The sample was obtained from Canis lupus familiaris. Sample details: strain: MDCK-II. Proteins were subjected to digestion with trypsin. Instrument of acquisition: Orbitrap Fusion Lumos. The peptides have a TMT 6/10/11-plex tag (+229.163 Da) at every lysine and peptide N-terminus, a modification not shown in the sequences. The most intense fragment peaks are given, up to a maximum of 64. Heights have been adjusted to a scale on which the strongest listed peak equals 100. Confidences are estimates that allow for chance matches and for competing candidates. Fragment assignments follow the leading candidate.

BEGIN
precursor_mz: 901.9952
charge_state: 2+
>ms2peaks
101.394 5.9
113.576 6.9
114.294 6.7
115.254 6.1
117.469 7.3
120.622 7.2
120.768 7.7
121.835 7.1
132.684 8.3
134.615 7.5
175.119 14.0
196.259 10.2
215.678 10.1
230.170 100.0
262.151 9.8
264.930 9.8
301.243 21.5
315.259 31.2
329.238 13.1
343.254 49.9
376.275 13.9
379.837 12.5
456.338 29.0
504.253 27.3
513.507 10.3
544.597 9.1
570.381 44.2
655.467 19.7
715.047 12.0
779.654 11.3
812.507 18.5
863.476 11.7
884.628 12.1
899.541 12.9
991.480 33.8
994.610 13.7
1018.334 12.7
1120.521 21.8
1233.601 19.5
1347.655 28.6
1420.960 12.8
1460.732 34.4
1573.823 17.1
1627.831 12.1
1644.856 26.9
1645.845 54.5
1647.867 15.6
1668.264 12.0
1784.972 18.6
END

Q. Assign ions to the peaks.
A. 175.119 is y1 +R; 262.151 is y2 +S; 504.253 is y4 +NQ; 991.480 is y9; 1120.521 is y10 +E; 1233.601 is y11 +L; 1347.655 is y12 +N; 1460.732 is y13 +L; 343.254 is b1 +L; 456.338 is b2 +L; 570.381 is b3 +N; 812.507 is b5 +LE; 899.541 is b6 +S; 994.610 is b7-H2O; 315.259 is a1; 230.170 is tag ion

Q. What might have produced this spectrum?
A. LLNLESLSAENQSR - confident

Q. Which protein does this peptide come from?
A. ATP-dependent RNA helicase SUPV3L1, mitochondrial (SUPV3L1, A0A8C0RLT2), residues 744 to 757.